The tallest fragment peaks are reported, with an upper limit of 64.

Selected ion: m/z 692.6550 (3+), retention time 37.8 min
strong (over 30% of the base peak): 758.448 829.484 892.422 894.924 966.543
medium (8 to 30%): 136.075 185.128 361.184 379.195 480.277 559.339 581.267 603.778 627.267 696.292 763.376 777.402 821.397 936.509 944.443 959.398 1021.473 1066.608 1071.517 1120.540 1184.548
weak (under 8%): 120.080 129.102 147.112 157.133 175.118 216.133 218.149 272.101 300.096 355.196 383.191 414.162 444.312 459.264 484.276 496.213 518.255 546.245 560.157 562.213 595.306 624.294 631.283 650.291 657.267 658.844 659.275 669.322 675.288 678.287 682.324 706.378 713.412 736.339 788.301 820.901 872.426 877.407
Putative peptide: SKYW(+15.99)DPVYEDAM(+15.99)DLIAK
Estimated confidence: high, 90%
Not ruled out: none found
Mods: oxidation on W4 and oxidation on M12; Molecular formula: C94H138N20O31S; Calculated mass: 2074.9558 Da; Precursor error: -6.1 ppm; Matched intensity: 32%; From protein: Citrate synthase (PPAR00522_LOCUS15355, A0A6U0X887); Location: 194-210
Peaks accounted for:
892.422	b(7)
696.292	b(5)
1120.540	y(10)-CH4SO
379.195	b(3)
1184.548	b(9)
777.402	y(7)
1021.473	y(9)
581.267	b(4)
136.075	imm(Y)
361.184	b(3)-H2O
559.339	y(5)
129.102	y(1)-H2O
706.378	y(6)
218.149	y(2)
713.412	y(7)-CH4SO
682.324	y(12)-NH3(2+)
216.133	b(2)
678.287	b(5)-H2O
147.112	y(1)
650.291	b(10)(2+)
444.312	y(4)

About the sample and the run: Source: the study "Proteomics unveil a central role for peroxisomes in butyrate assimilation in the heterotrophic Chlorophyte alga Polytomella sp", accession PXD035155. Sample organism: Polytomella sp. SAG 198.80. Conditions of this sample: strain: SAG 198.80; material: cells; medium: HAP medium with acetate (1 gC/L); time: exponential growth phase. Proteolysis: trypsin. Which instrument? Q Exactive HF.